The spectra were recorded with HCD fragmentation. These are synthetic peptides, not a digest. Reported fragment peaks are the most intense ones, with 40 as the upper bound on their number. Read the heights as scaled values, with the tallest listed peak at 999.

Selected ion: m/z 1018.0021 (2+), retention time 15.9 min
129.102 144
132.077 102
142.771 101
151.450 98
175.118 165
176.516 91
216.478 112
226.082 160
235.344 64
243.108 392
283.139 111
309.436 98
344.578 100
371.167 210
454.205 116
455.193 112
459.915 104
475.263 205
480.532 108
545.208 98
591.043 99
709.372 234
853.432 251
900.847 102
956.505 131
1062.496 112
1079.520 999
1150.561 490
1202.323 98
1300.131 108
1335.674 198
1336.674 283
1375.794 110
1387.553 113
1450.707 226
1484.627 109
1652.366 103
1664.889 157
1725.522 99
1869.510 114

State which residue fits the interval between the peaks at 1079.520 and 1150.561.
A difference of 71.041 is observed; it matches alanine (A), residue mass 71.037.

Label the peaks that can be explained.
175.12 y1 +R, 475.26 y5, 709.37 y7 +PH, 853.43 y9 +GS, 1079.52 y11 +PE, 1150.56 y12 +A, 1335.67 y14 +GK, 1450.71 y15 +D, 243.11 b2 +NQ, 371.17 b3 +Q, 1062.50 y11-NH3, 226.08 b2-NH3, 454.21 b4-H2O, 455.19 b4-NH3, 1336.67 y14 13C

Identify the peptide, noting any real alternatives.
NQQTLDGKAPEGSPHGGSVR
Assignment confidence: very high

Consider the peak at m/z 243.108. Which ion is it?
Ion: b2. m/z: 243.108. Corresponds to the first 2 residues (NQ), charge 1+.

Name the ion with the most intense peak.
What appears at m/z 1079.520 is y11, namely the last 11 residues (PEGSPHGGSVR), charge 1+.

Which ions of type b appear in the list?
b2 and b3.